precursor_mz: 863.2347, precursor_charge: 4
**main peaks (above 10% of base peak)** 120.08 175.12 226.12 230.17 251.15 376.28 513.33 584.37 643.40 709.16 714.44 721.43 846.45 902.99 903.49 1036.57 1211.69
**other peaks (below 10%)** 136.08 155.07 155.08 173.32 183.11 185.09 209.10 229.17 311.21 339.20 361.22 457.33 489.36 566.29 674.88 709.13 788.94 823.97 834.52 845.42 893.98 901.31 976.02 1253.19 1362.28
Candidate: [TMT6plex]-KVADALANAAGHLDDLPGALSALSDLHAHK[TMT6plex] 0.80; alternatively K[TMT6plex]VADALANAAGHLDDLPGALSALSDLHAHK[TMT6plex] 0.05
Assignments under the best match: internal-PG 155.08; internal-HA 209.10; internal-PGA 226.12; b2++ 229.17; cleaved tag 230.17; internal-HL 251.15; internal-LPGA 339.20; y4++ 361.22; y1 376.28; b2 457.33; y2 513.33; y3 584.37; b4 643.40; b12++ 674.88; b5 714.44; y4 721.43; b14++ 788.94; y5 834.52; b15++ 846.45; b16-H2O++ 893.98; b16++ 902.99; b16++ 13C 903.49; y7 1036.57; b11 1211.69

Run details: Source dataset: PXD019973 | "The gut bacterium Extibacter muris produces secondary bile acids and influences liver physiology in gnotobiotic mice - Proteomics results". The sample was prepared from Mus musculus. Conditions of this sample: material: liver. The digest was prepared with trypsin. Run on Q Exactive HF.